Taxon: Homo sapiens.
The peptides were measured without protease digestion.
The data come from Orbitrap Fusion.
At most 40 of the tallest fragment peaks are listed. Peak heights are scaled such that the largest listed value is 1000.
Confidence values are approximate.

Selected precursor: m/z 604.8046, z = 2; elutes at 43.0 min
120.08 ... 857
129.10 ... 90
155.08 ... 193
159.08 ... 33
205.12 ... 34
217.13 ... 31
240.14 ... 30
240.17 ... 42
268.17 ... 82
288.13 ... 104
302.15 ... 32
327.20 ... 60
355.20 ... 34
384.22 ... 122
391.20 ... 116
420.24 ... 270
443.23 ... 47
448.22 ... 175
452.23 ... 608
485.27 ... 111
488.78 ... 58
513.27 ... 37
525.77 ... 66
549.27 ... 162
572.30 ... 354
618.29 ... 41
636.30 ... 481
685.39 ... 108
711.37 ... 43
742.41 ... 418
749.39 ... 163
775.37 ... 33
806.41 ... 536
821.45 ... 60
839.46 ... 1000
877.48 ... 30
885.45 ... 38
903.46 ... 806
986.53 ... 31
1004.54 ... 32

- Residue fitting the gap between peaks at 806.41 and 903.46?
  Gap 97.05: proline (P), residue mass 97.05.

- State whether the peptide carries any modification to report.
  Yes, the peptide bears oxidation on M11.

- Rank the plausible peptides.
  {"ASFPGISTGPM(+15.99)K": "99%"}

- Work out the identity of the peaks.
  y9-CH4SO at 839.46; F immonium at 120.08; y9 at 903.46; y9 2+ at 452.23; y8 at 806.41; y6 at 636.30; y8-CH4SO at 742.41; y6-CH4SO at 572.30; y9-CH4SO 2+ at 420.24; internal PG at 155.08; y4 at 448.22; y7 at 749.39; y5 at 549.27; y4-CH4SO at 384.22; y3 at 391.20; y5-CH4SO at 485.27; y7-CH4SO at 685.39; b3-H2O at 288.13; y1-H2O at 129.10; internal PGI at 268.17; y10 2+ at 525.77; y3-CH4SO at 327.20; y9-H2O 2+ at 443.23; y6-H2O at 618.29; y9-H2O at 885.45; internal PGISTG at 513.27; internal PGIS at 355.20; b2 at 159.08; internal FPG at 302.15; y10-CH4SO at 986.53